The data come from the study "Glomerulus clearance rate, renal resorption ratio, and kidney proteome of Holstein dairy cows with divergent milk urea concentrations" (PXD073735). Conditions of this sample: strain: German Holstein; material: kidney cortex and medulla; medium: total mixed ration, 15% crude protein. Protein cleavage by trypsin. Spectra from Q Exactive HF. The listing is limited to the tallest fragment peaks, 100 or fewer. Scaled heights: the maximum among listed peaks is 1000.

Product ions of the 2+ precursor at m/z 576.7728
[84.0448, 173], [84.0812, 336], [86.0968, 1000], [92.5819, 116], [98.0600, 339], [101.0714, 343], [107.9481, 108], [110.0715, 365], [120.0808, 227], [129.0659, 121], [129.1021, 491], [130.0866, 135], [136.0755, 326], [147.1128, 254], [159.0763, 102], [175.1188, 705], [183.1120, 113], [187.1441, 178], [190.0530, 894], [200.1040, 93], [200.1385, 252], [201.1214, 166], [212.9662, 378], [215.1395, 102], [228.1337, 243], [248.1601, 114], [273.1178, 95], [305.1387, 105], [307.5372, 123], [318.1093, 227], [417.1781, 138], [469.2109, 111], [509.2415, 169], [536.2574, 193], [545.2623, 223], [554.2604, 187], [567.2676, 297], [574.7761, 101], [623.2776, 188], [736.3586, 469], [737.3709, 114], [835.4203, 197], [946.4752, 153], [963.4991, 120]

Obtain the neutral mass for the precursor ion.
Neutral mass: 1151.531 Da; formula: (m/z − 1.00728) × 2.

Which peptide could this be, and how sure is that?
1. (+42.01)-M(+15.99)QVLNC(+71.04)STK | 0.99

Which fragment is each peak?
84.0448 imm. Q-NH3 | 84.0812 imm. K-NH3 | 86.0968 imm. L/I | 101.0714 imm. Q | 129.1021 y1-H2O | 130.0866 y1-NH3 | 147.1128 y1 | 190.0530 b1 | 248.1601 y2 | 318.1093 b2 | 417.1781 b3 | 509.2415 y4 | 623.2776 y5 | 736.3586 y6 | 835.4203 y7 | 946.4752 y8-NH3 | 963.4991 y8

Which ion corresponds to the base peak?
m/z 86.0968 corresponds to imm. L/I, i.e. the immonium ion of leucine or isoleucine.

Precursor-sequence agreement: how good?
The calculated m/z comes out at 576.7730, for an error of -0.4 ppm.

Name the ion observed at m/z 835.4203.
Ion: y7. m/z: 835.4203. Corresponds to the last 7 residues (VLNCSTK), charge 1+.

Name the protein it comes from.
Glycine N-acyltransferase-like protein (GLYATL3, E1BI09), residues 1 to 9.